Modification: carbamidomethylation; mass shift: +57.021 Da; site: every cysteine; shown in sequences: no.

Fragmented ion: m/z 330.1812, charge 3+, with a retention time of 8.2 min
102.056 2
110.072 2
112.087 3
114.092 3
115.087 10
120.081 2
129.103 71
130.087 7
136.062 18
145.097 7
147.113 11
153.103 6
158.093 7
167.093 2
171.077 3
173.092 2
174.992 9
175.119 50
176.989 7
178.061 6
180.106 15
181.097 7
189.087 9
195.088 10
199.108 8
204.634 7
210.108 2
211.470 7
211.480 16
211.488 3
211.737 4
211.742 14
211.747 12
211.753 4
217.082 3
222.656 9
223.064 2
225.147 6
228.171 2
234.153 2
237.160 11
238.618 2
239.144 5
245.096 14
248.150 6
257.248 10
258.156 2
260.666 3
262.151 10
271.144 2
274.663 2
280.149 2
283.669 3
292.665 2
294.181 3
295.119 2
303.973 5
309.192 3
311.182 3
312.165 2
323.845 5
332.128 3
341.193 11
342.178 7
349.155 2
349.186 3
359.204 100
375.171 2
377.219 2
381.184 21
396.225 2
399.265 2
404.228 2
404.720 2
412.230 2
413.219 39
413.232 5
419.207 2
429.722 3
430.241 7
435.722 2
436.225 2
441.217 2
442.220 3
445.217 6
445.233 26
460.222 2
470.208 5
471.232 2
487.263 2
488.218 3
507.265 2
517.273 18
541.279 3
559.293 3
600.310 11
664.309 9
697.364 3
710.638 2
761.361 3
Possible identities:
  VKPM[+15.9949]SAPSR - 0.99
Modifications: oxidation on M4
Formula: C41H73N13O13S
Calculated monoisotopic mass: 987.5172 Da
Precursor mass error: +4.7 ppm
Intensity explained: 48%
Protein: Microtubule-associated protein 4 (Map4, P27546)
What each peak is:
  112.087 imm. R-NH3
  158.093 y(1)-NH3
  175.119 y(1)
  180.106 y(3)++
  228.171 b(2)
  245.096 internal PM[+15.9949]
  262.151 y(2)
  271.144 b(5)-H2O++
  280.149 b(5)++
  332.128 internal PM[+15.9949]S
  341.193 y(3)-H2O
  342.178 y(3)-NH3
  349.186 y(7)-CH4SO++
  359.204 y(3)
  381.184 y(7)++
  412.230 y(4)-H2O
  413.219 y(4)-NH3
  413.232 y(8)-CH4SO++
  430.241 y(4)
  436.225 y(8)-H2O++
  445.233 y(8)++
  460.222 internal KPM[+15.9949]S
  517.273 y(5)
  541.279 b(5)-H2O
  559.293 b(5)
  600.310 y(6)-CH4SO
  664.309 y(6)
  697.364 y(7)-CH4SO
  761.361 y(7)

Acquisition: The sample was taken from Mus musculus. The digesting enzyme was trypsin. The experiment used HCD for fragmentation.